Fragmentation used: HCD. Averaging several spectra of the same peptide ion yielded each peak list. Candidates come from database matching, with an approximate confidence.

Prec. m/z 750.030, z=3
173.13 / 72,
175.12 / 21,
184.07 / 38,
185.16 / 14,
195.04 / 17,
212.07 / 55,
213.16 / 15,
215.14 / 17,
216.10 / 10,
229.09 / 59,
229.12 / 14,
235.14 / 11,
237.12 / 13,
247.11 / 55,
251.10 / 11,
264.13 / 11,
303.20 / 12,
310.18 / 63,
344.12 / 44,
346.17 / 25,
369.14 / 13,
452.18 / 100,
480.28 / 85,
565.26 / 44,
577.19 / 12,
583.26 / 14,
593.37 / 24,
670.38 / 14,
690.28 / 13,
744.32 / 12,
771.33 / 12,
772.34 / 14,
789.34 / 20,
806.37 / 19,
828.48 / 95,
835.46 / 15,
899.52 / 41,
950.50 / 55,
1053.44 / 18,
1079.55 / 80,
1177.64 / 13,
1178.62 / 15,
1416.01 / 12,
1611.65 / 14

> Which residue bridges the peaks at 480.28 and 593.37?
The peaks are 113.09 apart, matching leucine or isoleucine (L/I) with residue mass 113.08.

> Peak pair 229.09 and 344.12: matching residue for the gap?
Measured gap 115.03 versus residue mass 115.03: a match to aspartate (D).

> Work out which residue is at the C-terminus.
Lysine, symbol K.

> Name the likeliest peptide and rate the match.
1. NNDYSLVYTVEN[+0.9840]NQLGLYK (high, 95%)
2. NNDYSLVYTVENN[+0.9840]QLGLYK (very low, 5%)

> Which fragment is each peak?
480.28 y(4); 1079.55 y(9); 310.18 y(2); 229.09 b(2); 950.50 y(8); 212.07 b(2)-NH3; 344.12 b(3); 593.37 y(5); 789.34 b(7)-NH3; 806.37 b(7); 1053.44 b(9)-NH3; 1178.62 y(10); 213.16 internal LV; 835.46 y(7); 229.12 internal VE; 185.16 internal LV-CO; 690.28 b(6)-NH3; 577.19 b(5)-NH3; 251.10 internal YS

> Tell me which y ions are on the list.
y2, y4, y5, y7, y8, y9 and y10.

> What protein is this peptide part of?
Uncharacterized sulfatase YdeN (ydeN, P77318), residues 487 to 505.

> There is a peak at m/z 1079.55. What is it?
The ion at m/z 1079.55 is y(9), corresponding to the last 9 residues (ENNQLGLYK), charge 1+.

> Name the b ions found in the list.
b2, b3 and b7.